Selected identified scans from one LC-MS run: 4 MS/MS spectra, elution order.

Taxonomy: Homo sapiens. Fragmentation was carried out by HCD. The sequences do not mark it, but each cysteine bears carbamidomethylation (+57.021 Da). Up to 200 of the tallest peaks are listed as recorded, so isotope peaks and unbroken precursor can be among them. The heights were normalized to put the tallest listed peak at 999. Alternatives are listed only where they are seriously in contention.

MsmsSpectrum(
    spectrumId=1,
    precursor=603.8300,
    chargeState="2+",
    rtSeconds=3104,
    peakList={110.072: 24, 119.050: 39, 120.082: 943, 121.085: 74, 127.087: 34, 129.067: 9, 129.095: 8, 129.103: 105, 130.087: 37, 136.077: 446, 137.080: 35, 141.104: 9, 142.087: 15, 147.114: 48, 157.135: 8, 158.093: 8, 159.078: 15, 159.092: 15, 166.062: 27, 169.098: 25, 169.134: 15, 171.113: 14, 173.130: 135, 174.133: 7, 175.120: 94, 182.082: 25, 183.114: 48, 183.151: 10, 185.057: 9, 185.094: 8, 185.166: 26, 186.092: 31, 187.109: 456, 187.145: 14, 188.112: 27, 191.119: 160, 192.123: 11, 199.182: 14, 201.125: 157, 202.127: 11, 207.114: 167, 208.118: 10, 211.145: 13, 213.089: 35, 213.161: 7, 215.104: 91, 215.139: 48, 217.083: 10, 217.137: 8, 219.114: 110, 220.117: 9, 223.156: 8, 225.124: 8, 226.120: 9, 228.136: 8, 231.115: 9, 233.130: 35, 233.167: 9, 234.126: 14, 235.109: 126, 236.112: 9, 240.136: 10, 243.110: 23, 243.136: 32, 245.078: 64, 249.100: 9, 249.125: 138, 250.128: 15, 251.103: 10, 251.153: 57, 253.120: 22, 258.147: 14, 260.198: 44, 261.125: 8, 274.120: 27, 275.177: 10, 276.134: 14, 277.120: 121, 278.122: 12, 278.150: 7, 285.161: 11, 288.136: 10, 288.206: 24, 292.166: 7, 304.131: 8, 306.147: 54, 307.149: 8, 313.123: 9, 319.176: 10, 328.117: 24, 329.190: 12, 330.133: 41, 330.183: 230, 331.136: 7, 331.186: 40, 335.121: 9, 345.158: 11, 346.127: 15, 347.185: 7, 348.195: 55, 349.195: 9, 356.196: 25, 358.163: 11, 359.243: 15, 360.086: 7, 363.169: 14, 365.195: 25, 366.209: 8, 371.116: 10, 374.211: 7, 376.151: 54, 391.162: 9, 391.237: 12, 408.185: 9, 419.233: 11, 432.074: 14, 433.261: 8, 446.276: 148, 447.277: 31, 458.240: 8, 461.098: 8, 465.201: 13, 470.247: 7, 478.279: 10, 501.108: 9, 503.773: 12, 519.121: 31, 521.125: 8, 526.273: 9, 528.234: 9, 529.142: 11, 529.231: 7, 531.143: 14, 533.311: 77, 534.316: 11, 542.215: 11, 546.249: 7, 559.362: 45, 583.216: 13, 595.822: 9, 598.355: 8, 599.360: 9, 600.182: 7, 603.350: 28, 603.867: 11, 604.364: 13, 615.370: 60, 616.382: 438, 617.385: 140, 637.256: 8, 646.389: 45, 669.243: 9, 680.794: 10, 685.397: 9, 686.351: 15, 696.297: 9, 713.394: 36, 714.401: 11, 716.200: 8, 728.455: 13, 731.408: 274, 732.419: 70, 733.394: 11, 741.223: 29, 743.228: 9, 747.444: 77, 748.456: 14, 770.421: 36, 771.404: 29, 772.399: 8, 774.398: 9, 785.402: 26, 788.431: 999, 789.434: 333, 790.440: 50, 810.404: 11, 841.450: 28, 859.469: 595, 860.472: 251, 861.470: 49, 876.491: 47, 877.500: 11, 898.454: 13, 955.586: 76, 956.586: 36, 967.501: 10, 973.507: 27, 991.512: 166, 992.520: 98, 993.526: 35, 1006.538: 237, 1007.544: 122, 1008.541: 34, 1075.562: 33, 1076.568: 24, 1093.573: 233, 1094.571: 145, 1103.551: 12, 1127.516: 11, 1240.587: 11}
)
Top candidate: ISFAGN(deam)GLSALR, near certain, 99%
Peak labels:
ion	m/z
F immonium	120.082
F immonium isotope	121.085
internal-AG	129.067
y1-NH3	158.093
internal-SA	159.078
internal-GL	171.113
a2	173.130
a2 isotope	174.133
y1	175.120
b2-H2O	183.114
internal-FA-CO	191.119
internal-FA-CO isotope	192.123
b2	201.125
b2 isotope	202.127
internal-SF-CO	207.114
internal-SF-CO isotope	208.118
internal-FA	219.114
internal-FA isotope	220.117
internal-SF	235.109
internal-SF isotope	236.112
internal-GLS-H2O	240.136
internal-GLS	258.147
internal-FAG	276.134
internal-SFA-H2O	288.136
y2	288.206
internal-SFA	306.147
internal-SFA isotope	307.149
b3-H2O	330.183
b3-H2O isotope	331.186
b3	348.195
b3 isotope	349.195
y3	359.243
internal-SFAG	363.169
y7++	366.209
internal-FAGN(deam)	391.162
a4	391.237
b4	419.233
y4	446.276
y4 isotope	447.277
b5-H2O	458.240
y10++	503.773
y5	559.362
y6-NH3	599.360
y6	616.382
y6 isotope	617.385
y7-H2O	713.394
y7-H2O isotope	714.401
y7	731.408
y8-H2O	770.421
y8-NH3	771.404
y8	788.431
y8 isotope	789.434
y8 2nd isotope	790.440
y9	859.469
y9 isotope	860.472
y9 2nd isotope	861.470
y10	1006.538
y10 isotope	1007.544
y10 2nd isotope	1008.541
y11-H2O	1075.562
y11-H2O isotope	1076.568
y11	1093.573
y11 isotope	1094.571

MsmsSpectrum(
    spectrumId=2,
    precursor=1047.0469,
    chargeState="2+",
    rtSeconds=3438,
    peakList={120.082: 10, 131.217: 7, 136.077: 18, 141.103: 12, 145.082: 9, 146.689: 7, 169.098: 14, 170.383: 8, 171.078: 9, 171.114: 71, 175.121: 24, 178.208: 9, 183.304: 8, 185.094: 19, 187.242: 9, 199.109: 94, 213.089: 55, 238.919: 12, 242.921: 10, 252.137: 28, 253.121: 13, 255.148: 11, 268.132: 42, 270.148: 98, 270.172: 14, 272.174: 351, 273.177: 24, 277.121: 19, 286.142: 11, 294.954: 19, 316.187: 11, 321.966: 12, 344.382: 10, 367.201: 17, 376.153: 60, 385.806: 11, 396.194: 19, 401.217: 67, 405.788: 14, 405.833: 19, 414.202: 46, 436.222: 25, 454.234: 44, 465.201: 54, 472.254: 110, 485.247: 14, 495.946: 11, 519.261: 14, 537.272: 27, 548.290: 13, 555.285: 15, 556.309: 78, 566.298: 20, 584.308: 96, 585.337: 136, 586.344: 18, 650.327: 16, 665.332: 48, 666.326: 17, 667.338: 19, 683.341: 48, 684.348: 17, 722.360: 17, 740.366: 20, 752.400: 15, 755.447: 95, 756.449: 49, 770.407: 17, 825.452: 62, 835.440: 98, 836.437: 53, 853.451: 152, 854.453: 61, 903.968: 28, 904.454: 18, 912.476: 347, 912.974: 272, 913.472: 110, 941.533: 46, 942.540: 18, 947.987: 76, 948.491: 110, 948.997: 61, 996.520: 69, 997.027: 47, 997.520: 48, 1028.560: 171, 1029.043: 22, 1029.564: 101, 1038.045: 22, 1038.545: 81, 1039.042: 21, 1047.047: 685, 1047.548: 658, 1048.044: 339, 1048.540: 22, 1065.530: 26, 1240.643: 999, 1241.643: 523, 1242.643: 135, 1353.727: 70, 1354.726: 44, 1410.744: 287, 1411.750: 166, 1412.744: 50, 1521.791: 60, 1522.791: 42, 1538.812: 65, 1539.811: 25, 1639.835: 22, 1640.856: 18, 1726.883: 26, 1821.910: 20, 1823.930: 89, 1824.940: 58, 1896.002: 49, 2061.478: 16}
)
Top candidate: TPAPSTQGLPDSWGIIAEPR, near certain, 99%
Peak labels:
ion	m/z
internal-PA-CO	141.103
internal-PA	169.098
a2	171.114
y1	175.121
internal-PS	185.094
b2	199.109
internal-PD	213.089
b3-H2O	252.137
y2-NH3	255.148
internal-PST-H2O	268.132
b3	270.148
y2	272.174
y2 isotope	273.177
internal-PST	286.142
b4	367.201
y3	401.217
internal-PSTQ	414.202
b5-H2O	436.222
b5	454.234
y4	472.254
b6-H2O	537.272
b6	555.285
internal-PSTQGL	584.308
y5	585.337
y5 isotope	586.344
b7-H2O	665.332
b7	683.341
b7 isotope	684.348
b8-H2O	722.360
b8	740.366
y7	755.447
y7 isotope	756.449
a9	825.452
b9-H2O	835.440
b9-H2O isotope	836.437
b9	853.451
b9 isotope	854.453
y17-NH3++	903.968
y17++	912.476
y17++ isotope	912.974
y17++ 2nd isotope	913.472
y8	941.533
y8 isotope	942.540
y18++	947.987
y18++ isotope	948.491
y18++ 2nd isotope	948.997
y19++	996.520
y19++ isotope	997.027
y19++ 2nd isotope	997.520
y9	1028.560
y9 isotope	1029.564
p-H2O++	1038.045
p-NH3++	1038.545
p-NH3++ isotope	1039.042
p++	1047.047
p++ isotope	1047.548
p++ 2nd isotope	1048.044
p++ 3rd isotope	1048.540
b11	1065.530
y11	1240.643
y11 isotope	1241.643
y11 2nd isotope	1242.643
y12	1353.727
y12 isotope	1354.726
y13	1410.744
y13 isotope	1411.750
y13 2nd isotope	1412.744
y14-NH3	1521.791
y14-NH3 isotope	1522.791
y14	1538.812
y14 isotope	1539.811
y15	1639.835
y16	1726.883
b18	1821.910
y17	1823.930
y17 isotope	1824.940

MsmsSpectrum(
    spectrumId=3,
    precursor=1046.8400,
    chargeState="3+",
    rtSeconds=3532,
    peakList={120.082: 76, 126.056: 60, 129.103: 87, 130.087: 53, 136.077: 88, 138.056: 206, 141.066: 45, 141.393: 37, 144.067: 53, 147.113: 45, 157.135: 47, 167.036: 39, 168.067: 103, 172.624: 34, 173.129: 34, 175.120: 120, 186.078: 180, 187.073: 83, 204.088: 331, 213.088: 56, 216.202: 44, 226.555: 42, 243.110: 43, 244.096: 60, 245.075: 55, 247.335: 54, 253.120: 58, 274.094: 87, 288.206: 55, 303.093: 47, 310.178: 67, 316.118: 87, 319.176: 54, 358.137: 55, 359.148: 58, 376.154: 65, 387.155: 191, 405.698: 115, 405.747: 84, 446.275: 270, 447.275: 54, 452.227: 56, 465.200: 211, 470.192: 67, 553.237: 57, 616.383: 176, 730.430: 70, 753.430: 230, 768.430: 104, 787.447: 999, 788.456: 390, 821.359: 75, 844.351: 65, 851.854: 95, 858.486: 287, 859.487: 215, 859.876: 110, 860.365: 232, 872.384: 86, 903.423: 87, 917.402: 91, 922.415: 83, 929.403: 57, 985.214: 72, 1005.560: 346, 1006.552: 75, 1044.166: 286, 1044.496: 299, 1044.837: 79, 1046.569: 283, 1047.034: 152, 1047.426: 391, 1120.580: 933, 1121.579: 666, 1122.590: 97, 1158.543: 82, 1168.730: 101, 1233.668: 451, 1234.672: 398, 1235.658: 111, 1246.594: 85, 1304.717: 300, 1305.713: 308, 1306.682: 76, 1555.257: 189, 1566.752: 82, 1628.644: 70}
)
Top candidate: (ac)-NNLETFKMGSGAEEAIAVNDFQNGITGIR, very likely, 90%
Peak labels:
ion	m/z
F immonium	120.082
y1	175.120
a2	243.110
y2	288.206
internal-GAEE	387.155
y4	446.275
y4 isotope	447.275
y6	616.383
y7	730.430
y8	858.486
y8 isotope	859.487
b17++	903.423
y9	1005.560
y10	1120.580
y10 isotope	1121.579
y10 2nd isotope	1122.590

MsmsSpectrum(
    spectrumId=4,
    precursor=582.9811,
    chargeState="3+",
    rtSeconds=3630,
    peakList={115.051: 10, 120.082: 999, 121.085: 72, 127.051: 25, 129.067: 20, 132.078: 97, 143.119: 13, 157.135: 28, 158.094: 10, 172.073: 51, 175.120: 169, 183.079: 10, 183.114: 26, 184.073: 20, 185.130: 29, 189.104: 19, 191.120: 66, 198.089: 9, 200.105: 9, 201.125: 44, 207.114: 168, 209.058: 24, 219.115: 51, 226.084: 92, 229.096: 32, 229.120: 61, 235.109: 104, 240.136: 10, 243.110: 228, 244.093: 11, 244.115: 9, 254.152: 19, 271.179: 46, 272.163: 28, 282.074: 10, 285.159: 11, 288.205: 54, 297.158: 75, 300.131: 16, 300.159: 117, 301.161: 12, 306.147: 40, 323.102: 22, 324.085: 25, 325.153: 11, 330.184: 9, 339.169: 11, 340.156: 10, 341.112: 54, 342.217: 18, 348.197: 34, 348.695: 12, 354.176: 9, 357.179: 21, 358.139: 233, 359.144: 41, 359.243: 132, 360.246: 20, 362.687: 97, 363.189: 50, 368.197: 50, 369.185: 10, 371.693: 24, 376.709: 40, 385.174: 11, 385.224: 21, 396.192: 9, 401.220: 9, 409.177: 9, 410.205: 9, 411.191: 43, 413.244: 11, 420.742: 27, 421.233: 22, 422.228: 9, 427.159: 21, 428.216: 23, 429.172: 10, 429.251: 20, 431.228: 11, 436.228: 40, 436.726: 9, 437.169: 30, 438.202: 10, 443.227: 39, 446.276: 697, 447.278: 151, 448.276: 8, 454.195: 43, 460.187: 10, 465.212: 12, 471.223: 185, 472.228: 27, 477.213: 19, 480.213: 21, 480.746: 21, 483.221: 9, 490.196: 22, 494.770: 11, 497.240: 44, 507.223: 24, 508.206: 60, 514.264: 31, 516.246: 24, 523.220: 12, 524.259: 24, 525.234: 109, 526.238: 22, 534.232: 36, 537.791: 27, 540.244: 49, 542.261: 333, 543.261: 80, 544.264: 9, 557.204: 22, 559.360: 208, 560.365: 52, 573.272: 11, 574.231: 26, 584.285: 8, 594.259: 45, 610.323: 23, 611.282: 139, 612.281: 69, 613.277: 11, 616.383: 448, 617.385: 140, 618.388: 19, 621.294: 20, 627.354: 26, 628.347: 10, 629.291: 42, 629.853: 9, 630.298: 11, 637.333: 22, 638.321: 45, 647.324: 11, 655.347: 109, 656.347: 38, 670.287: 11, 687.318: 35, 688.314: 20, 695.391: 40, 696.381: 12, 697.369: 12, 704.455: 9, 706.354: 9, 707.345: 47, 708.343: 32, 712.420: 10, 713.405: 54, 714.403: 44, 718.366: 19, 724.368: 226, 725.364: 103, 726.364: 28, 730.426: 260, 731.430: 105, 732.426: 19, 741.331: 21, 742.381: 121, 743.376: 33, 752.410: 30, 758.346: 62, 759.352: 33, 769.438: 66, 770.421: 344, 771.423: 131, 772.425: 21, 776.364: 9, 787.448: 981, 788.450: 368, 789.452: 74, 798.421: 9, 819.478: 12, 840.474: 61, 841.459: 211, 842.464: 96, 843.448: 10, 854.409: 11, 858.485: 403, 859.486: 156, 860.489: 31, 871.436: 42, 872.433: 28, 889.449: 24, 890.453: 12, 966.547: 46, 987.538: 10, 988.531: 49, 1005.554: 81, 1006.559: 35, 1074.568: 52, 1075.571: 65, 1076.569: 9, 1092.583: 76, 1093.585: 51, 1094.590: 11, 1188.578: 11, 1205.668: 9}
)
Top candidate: NQDLAISFAGNGLSALR, near certain, 99%
Peak labels:
ion	m/z
F immonium	120.082
F immonium isotope	121.085
internal-AG	129.067
internal-LA-CO	157.135
y1-NH3	158.094
internal-GN	172.073
y1	175.120
internal-IS-H2O	183.114
internal-LA	185.130
internal-FA-CO	191.120
internal-IS	201.125
internal-SF-CO	207.114
internal-FA	219.115
b2-NH3	226.084
internal-GNG	229.096
internal-DL	229.120
internal-SF	235.109
b2	243.110
internal-QD	244.093
b2 isotope	244.115
internal-AIS-H2O	254.152
y2-NH3	271.179
internal-AIS	272.163
internal-NGL	285.159
y2	288.205
internal-AGNG	300.131
internal-DLA	300.159
internal-DLA isotope	301.161
internal-SFA	306.147
internal-ISF-H2O	330.184
b3-NH3	341.112
y3-NH3	342.217
internal-ISF	348.197
internal-QDL	357.179
b3	358.139
b3 isotope	359.144
y3	359.243
y3 isotope	360.246
y8-H2O++	385.224
internal-DLAI	413.244
y9-H2O++	420.742
y9-NH3++	421.233
internal-QDLA	428.216
y4-NH3	429.251
a4	443.227
y4	446.276
y4 isotope	447.278
b4-NH3	454.195
b4	471.223
b4 isotope	472.228
y10-NH3++	494.770
a5	514.264
b5-NH3	525.234
b5-NH3 isotope	526.238
y11-H2O++	537.791
b5	542.261
b5 isotope	543.261
b5 2nd isotope	544.264
y5	559.360
y5 isotope	560.365
y6	616.383
y6 isotope	617.385
y6 2nd isotope	618.388
a6	627.354
y13-H2O++	629.853
b6-H2O	637.333
b6-NH3	638.321
b6	655.347
b6 isotope	656.347
y7-H2O	712.420
y7-NH3	713.405
y7-NH3 isotope	714.403
b7-H2O	724.368
y7	730.426
y7 isotope	731.430
b7	742.381
y8-H2O	769.438
y8-NH3	770.421
y8-NH3 isotope	771.423
y8-NH3 2nd isotope	772.425
y8	787.448
y8 isotope	788.450
y8 2nd isotope	789.452
y9-H2O	840.474
y9-NH3	841.459
y9-NH3 isotope	842.464
y9	858.485
y9 isotope	859.486
y9 2nd isotope	860.489
b8-H2O	871.436
b8-H2O isotope	872.433
b8	889.449
b8 isotope	890.453
y10-H2O	987.538
y10-NH3	988.531
y10	1005.554
y10 isotope	1006.559
y11-H2O	1074.568
y11-NH3	1075.571
y11-NH3 isotope	1076.569
y11	1092.583
y11 isotope	1093.585
y11 2nd isotope	1094.590
b12	1188.578
y12	1205.668